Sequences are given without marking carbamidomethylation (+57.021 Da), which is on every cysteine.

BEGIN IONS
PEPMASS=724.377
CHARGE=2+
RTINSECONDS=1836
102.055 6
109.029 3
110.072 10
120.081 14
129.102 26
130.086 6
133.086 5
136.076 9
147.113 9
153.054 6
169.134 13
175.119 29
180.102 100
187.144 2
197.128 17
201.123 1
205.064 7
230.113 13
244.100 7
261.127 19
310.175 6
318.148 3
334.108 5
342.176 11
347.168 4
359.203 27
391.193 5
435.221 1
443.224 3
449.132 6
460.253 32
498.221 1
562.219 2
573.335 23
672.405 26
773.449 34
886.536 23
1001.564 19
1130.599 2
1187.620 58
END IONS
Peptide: LM[Oxidation]GEDLTVITPSR
ID confidence: 99%
Close rivals: nothing close
Modified residues: oxidation on M2
Molecular formula: C61H106N16O22S
Calculated monoisotopic mass: 1446.7388 Da
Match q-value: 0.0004
Observed mass: 1446.739 Da
Ion assignments: y1 = 175.119, y3 = 359.203, y4 = 460.253, y5 = 573.335, y6 = 672.405, y7 = 773.449, y8 = 886.536, y9 = 1001.564, y10 = 1130.599, y11 = 1187.620, b2 = 261.127, b3 = 318.148, b5 = 562.219, y3-NH3 = 342.176, y4-NH3 = 443.224, b2-CH4SO = 197.128, b5-CH4SO = 498.221, internal TV = 201.123, internal M[Oxidation]G = 205.064, internal M[Oxidation]GE = 334.108, internal M[Oxidation]GED = 449.132, imm. E = 102.055

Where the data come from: The sample derives from Leishmania mexicana MHOM/GT/2001/U1103. The study defines the protein composition of the Leishmania mexicana promastigote flagellum. Promastigotes were deflagellated by calcium shock and mechanical shearing; isolated flagella and deflagellated cell bodies were each split into detergent-soluble and detergent-insoluble fractions, and the four fractions were compared by label-free spectral index quantitation (SINQ) to find proteins enriched in each. The sample: run type: fraction series; time: promastigote stage; material: deflagellated cell bodies; extract: detergent-soluble (1% octylglucoside supernatant); fraction: gel slice 3. Enzymatic digestion was performed using trypsin. The spectra were recorded on Q Exactive.